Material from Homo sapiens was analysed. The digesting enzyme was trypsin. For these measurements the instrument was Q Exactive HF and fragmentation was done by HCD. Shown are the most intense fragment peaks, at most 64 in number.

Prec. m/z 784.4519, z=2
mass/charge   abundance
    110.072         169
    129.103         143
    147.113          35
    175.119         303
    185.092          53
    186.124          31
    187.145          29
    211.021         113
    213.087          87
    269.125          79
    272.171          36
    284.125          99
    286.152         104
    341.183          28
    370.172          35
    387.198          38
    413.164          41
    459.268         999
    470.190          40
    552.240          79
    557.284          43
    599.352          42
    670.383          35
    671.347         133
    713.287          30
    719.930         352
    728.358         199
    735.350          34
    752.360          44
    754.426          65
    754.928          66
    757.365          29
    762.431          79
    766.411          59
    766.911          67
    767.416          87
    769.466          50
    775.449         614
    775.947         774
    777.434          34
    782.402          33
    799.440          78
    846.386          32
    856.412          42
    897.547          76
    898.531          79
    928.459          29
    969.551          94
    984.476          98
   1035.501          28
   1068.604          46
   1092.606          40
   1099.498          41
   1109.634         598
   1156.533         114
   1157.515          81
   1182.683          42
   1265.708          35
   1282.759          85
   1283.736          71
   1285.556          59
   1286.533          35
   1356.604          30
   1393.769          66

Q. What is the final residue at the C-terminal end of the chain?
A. Arginine, R.

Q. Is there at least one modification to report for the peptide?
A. No modifications to list.

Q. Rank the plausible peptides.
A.
1. ERTLVAVKPDGVQR (prob. 0.99)

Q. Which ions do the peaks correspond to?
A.
  175.12 y1
  459.27 y4
  671.35 y6
  799.44 y7
  969.55 y9
  1068.60 y10
  1282.76 y12
  719.93 y13++
  286.15 b2
  387.20 b3
  599.35 b5
  670.38 b6
  769.47 b7
  897.55 b8
  1109.63 b10
  1265.71 b12
  1393.77 b13
  782.40 y7-NH3
  269.13 b2-NH3
  370.17 b3-NH3
  1092.61 b10-NH3
  775.45 precursor-H2O++
  775.95 precursor-NH3++
  185.09 PD-CO internal
  213.09 PD internal
  341.18 KPD internal

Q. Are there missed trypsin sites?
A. Count: 1. Location: after R2.

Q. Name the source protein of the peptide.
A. Nucleoside diphosphate kinase, mitochondrial (NME4, O00746), residues 38 to 51.